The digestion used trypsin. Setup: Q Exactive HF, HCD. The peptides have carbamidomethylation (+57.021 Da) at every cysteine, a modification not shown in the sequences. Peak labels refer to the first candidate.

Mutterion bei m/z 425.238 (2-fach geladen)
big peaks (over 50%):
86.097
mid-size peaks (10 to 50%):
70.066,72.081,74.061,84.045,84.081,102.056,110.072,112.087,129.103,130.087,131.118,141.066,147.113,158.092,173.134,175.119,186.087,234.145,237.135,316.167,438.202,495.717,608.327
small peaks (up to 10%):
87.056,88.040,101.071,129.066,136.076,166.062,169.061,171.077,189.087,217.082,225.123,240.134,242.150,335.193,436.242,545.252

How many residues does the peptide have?
8 amino acid residues.

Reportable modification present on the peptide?
No.

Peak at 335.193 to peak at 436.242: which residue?
The residue mass of threonine (T) is 101.048, which matches the gap of 101.049.

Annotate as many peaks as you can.
147.113 y(1); 234.145 y(2); 335.193 y(3); 436.242 y(4); 608.327 y(6); 242.150 b(2); 129.103 y(1)-H2O; 130.087 y(1)-NH3; 225.123 b(2)-NH3; 74.061 imm(T); 84.045 imm(Q-NH3); 84.081 imm(K-NH3); 86.097 imm(L/I); 101.071 imm(Q)

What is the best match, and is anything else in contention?
#1 IQTATTSK (prob. 99%)

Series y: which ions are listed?
y1, y2, y3, y4 and y6.

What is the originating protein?
Oxysterol-binding protein (obr-4, O01686, Caenorhabditis elegans), residues 622 to 629.

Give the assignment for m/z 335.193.
mz=335.193; ion=y(3); description=the last 3 residues (TSK), charge 1+

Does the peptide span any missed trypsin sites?
No.